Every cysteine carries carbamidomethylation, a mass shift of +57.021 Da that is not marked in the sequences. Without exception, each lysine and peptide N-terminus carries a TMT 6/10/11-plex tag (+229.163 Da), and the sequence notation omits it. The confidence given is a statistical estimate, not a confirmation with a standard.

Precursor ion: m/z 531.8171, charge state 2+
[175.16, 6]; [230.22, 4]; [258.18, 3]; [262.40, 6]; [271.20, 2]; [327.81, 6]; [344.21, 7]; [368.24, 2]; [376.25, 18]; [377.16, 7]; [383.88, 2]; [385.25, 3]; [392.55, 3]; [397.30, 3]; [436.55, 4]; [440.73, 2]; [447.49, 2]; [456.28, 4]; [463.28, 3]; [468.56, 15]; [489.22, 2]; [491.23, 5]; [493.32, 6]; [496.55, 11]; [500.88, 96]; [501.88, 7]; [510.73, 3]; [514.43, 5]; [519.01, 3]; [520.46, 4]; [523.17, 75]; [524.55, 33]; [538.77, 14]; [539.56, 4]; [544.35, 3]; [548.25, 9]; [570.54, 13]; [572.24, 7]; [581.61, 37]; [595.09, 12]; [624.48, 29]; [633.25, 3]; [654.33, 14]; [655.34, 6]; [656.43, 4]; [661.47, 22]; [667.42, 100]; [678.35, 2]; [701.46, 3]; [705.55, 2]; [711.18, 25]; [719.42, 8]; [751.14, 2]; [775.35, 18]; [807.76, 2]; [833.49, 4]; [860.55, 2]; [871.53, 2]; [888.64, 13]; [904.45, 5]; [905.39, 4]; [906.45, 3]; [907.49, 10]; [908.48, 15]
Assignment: NFGINLR
How sure: high, 99%
Alternatives: none in contention
Mods: only the fixed ones | Monoisotopic mass: 1061.6185 Da | Matched intensity: 24% | Species: Paratrimastix pyriformis | Observed mass: 1061.620 Da
Peak assignments: 523.17 = p-H2O^2+ | 661.47 = b4 | 775.35 = b5 | 888.64 = b6 | 548.25 = b3 | 719.42 = y6 | 344.21 = b1 | 572.24 = y5 | 175.16 = y1 | 491.23 = b2 | 463.28 = a2 | 385.25 = y3-NH3 | 871.53 = b6-NH3 | 271.20 = y2-NH3

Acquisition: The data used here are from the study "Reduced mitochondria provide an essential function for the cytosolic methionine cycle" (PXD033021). Organism of origin: Paratrimastix pyriformis. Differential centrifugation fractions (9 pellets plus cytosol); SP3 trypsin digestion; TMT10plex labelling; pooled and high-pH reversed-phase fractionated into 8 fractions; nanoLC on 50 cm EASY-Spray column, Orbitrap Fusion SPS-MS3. Conditions of this sample: material: cells; tmt channels: differential centrifugation subcellular fractions (LOPIT). The proteins were cleaved with trypsin. Instrument used: Orbitrap Fusion. Fragmentation used: CID. Fragment tolerance: 0.5 m/z.